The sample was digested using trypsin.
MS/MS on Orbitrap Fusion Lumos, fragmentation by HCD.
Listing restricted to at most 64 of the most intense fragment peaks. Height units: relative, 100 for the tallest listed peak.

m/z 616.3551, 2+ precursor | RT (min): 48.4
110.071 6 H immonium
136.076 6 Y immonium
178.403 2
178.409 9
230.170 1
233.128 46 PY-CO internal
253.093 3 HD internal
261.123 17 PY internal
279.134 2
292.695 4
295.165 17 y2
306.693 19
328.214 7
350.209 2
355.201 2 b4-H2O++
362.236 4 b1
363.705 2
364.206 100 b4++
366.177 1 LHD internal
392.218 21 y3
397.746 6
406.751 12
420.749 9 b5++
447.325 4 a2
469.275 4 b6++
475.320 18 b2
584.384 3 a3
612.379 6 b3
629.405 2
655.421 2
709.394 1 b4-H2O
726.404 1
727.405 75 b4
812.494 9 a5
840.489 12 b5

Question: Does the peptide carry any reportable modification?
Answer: Yes, list a TMTpro tag on the N-terminus.

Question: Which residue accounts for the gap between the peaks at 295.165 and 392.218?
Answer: The residue matching the gap of 97.053 is proline (P), residue mass 97.053.

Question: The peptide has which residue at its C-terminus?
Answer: Leucine or isoleucine (L/I).

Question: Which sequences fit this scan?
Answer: [+304.2071]-GLHDIPYL (99%)

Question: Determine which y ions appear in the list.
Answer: y2 and y3.

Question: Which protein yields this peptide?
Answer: Transcription elongation factor A protein-like 3 (TCEAL3, Q969E4), residues 193 to 200 (other genes whose proteins hold it: 1).

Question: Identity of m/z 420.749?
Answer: m/z 420.749, ion b5++, the first 5 residues (GLHDI), charge 2+.